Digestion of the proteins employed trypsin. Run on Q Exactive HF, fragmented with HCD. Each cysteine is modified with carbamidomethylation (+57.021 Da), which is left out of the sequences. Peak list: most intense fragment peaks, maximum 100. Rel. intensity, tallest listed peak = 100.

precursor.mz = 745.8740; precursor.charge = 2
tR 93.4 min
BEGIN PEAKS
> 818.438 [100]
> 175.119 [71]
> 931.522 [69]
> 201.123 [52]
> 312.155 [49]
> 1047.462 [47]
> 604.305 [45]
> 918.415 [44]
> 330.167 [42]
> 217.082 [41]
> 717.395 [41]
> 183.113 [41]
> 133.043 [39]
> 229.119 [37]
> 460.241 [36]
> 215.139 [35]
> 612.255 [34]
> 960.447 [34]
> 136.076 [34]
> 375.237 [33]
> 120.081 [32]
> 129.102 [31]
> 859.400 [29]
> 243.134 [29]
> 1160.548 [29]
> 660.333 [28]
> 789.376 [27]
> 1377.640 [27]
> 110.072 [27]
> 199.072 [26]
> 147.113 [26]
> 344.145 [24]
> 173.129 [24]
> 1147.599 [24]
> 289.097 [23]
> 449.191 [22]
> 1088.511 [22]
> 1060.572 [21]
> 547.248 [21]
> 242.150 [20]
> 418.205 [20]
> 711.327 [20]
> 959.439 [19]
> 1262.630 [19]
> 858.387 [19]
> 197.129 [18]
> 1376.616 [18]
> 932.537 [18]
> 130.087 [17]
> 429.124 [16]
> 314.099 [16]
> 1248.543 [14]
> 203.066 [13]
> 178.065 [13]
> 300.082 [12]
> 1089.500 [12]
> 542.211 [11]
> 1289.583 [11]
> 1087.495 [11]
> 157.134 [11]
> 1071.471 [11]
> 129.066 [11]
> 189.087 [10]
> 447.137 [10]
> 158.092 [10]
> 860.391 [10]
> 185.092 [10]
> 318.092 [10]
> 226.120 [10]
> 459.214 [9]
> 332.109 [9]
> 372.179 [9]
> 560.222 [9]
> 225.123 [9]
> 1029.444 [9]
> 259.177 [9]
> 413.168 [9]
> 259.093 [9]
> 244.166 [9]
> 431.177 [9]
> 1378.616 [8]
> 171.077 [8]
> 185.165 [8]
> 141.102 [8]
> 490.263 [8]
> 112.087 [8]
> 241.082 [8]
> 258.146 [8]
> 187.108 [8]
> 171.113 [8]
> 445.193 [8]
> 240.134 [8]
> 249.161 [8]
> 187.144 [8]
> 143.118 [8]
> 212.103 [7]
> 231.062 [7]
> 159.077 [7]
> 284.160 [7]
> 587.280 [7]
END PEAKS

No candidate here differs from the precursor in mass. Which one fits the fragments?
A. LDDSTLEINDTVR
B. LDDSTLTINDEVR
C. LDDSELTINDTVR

The answer is C.

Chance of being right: 99%
Annotated peaks: 112.087 is immonium R-17, 158.092 is y1-17, 175.119 is y1, 201.123 is a2, 229.119 is b2, 300.082 is internal DDS-18, 314.099 is internal DSE-18, 318.092 is internal DDS, 332.109 is internal DSE, 344.145 is b3, 375.237 is y3, 413.168 is b4-18, 431.177 is b4, 445.193 is internal DSEL, 447.137 is internal DDSE, 490.263 is y4, 542.211 is b5-18, 560.222 is b5, 587.280 is y5-17, 604.305 is y5, 717.395 is y6, 818.438 is y7, 931.522 is y8, 1060.572 is y9, 1147.599 is y10, 1262.630 is y11, 1377.640 is y12
Another precursor seems to contribute: ISELEEELENER (2+, m/z 745.36): 330.167 is b3, 418.205 is y3, 547.248 is y4, 660.333 is y5, 789.376 is y6, 918.415 is y7, 1047.462 is y8, 1160.548 is y9, 1289.583 is y10, 1376.616 is y11